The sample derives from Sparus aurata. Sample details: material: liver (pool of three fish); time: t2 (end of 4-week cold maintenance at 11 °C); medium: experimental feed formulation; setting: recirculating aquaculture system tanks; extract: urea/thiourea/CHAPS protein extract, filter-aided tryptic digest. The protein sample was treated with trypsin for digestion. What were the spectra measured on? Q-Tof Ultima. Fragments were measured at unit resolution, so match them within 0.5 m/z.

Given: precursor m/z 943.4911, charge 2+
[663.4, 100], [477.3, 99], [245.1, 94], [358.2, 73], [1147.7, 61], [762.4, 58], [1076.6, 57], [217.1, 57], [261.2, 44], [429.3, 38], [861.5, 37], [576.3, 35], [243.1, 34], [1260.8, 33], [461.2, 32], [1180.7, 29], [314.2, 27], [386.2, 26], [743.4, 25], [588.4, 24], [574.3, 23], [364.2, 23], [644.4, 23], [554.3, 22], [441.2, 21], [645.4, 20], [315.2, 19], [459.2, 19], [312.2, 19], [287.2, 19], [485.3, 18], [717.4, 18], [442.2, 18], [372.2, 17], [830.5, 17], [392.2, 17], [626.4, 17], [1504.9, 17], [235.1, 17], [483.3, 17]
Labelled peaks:
261.2 → y2
477.3 → y4
576.3 → y5
663.4 → y6
762.4 → y7
861.5 → y8
1076.6 → y10
1147.7 → y11
574.3 → y11++
1260.8 → y12
1504.9 → y14
235.1 → b2
626.4 → b5
243.1 → y2-H2O
372.2 → y3-H2O
459.2 → y4-H2O
217.1 → b2-H2O
364.2 → b3-H2O
461.2 → b4-H2O
Proposed sequence: FSFPFLASQVVSVSENK
Reliability: secure, 99%
Backbone bonds with an ion: 11 of 16
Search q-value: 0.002
Organism: Sparus aurata
Precursor neutral mass: 1884.968 Da